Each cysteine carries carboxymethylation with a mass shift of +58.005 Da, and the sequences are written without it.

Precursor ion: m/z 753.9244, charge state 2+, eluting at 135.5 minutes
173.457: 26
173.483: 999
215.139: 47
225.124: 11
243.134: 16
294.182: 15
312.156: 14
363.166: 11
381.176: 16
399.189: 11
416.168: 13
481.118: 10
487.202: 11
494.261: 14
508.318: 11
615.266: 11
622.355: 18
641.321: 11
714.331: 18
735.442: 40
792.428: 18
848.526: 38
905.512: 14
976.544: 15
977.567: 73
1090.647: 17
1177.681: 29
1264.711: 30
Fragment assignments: a2 (215.139), b2-H2O (225.124), b2 (243.134), y2 (294.182), b3-H2O (312.156), b4-H2O (399.189), y4 (508.318), y5 (622.355), b6-H2O (641.321), y6 (735.442), y7 (848.526), y8 (977.567), y9 (1090.647), y10 (1177.681), y11 (1264.711)
Best candidate: ELSSLELLNTLFK 0.99
Mods: none | Chemical formula: C69H115N15O22 | Calculated mass: 1505.8341 Da | Precursor error: +0.1 ppm | Matched intensity: 24% | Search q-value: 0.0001 | Stretches of unproven order: E1-L2, T10-L11, F12-K13

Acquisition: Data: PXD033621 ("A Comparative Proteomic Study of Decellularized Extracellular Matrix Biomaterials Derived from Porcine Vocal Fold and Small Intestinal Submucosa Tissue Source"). The sample was sourced from Sus scrofa. Sample details: material: small intestinal submucosa; treatment: decellularized (commercial). Cleaved with trypsin. Instrument of acquisition: Orbitrap Fusion.